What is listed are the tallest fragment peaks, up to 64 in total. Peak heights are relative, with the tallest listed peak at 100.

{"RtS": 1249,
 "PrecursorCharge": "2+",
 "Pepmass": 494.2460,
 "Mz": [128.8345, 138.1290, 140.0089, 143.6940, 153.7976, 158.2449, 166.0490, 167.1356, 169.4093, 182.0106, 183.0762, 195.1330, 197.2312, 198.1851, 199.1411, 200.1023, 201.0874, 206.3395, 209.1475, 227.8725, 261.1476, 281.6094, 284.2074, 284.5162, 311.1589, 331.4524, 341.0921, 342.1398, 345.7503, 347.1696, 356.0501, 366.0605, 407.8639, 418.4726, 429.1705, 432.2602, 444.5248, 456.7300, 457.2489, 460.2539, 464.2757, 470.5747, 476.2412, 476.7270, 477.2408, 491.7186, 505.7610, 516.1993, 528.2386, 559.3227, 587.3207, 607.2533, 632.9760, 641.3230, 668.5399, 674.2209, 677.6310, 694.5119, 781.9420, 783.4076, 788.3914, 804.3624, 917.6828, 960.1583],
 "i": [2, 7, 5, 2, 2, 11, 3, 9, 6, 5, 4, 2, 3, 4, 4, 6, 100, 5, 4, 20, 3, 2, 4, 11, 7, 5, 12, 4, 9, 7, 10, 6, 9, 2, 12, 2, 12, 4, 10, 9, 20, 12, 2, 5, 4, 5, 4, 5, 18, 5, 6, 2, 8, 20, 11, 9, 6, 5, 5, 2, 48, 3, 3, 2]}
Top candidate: AQFIVSHEG
How sure: 0.99
Lower-ranked matches: none
Chemical formula: C44H66N12O14
Mass error: -4.8 ppm
Matched intensity: 26%
From protein: Lipocalin/cytosolic fatty-acid binding domain-containing protein (A0A8R2R486)
Protein's organism: Bombyx mori
Peptide ends: one end was not made by the enzyme
Residues whose order the peaks leave open: A1-Q2
Peak annotations: 183.0762: b2-17, 200.1023: b2, 342.1398: y3, 347.1696: b3, 429.1705: y4, 432.2602: a4, 456.7300: b8^2+, 460.2539: b4, 528.2386: y5, 559.3227: b5, 641.3230: y6, 783.4076: b7, 788.3914: y7

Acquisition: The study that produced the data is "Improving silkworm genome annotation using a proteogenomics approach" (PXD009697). The sample derives from Bombyx mori. Proteins extracted, separated by SDS-PAGE, in-gel digested; peptides analysed by shotgun nanoflow LC-MS/MS on an Ettan MDLC system coupled to an LTQ-Orbitrap. Digestion: trypsin. MS/MS acquired on LTQ Orbitrap.